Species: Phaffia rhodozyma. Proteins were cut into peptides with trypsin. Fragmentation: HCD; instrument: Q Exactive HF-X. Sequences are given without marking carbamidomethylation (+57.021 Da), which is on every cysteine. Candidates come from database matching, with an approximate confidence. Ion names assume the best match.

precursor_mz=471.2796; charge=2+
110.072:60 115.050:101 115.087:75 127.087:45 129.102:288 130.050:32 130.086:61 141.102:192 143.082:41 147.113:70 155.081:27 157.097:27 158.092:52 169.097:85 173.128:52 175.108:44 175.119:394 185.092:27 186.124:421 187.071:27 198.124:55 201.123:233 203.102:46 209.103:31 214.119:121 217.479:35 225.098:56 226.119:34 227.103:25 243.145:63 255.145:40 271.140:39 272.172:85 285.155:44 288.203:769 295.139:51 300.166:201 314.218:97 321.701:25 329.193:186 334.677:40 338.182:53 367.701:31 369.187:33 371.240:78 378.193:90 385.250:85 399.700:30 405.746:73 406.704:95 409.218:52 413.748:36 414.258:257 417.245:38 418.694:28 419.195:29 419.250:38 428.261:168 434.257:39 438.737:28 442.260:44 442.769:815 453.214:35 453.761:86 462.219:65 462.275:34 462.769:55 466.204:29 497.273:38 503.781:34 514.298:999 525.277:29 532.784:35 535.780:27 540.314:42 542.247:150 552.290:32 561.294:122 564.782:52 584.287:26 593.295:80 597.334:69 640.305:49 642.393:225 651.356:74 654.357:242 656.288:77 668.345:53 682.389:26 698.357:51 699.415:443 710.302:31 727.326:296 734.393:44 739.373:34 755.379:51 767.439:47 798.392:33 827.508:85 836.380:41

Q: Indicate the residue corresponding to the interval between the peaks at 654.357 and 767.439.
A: The residue matching the gap of 113.082 is leucine or isoleucine (L/I), residue mass 113.084.

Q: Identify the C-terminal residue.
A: Arginine (R).

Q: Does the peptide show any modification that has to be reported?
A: Yes. To be listed: a diglycine remnant of ubiquitin on K1.

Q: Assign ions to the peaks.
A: 175.12 -> y1 | 288.20 -> y2 | 417.25 -> y3 | 514.30 -> y4 | 642.39 -> y5 | 321.70 -> y5^2 | 699.42 -> y6 | 300.17 -> b2 | 428.26 -> b3 | 654.36 -> b5 | 767.44 -> b6 | 158.09 -> y1-NH3 | 497.27 -> y4-NH3 | 682.39 -> y6-NH3 | 272.17 -> a2 | 462.28 -> parent-H2O^2 | 462.77 -> parent-NH3^2

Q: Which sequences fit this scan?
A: K[GG]GKPELR
Confidence: secure, 99%

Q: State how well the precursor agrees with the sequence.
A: From the calculated m/z, 471.2800, an error of -0.8 ppm follows.

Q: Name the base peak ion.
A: Peak at m/z 514.298, assigned y4: the last 4 residues (PELR), charge 1+.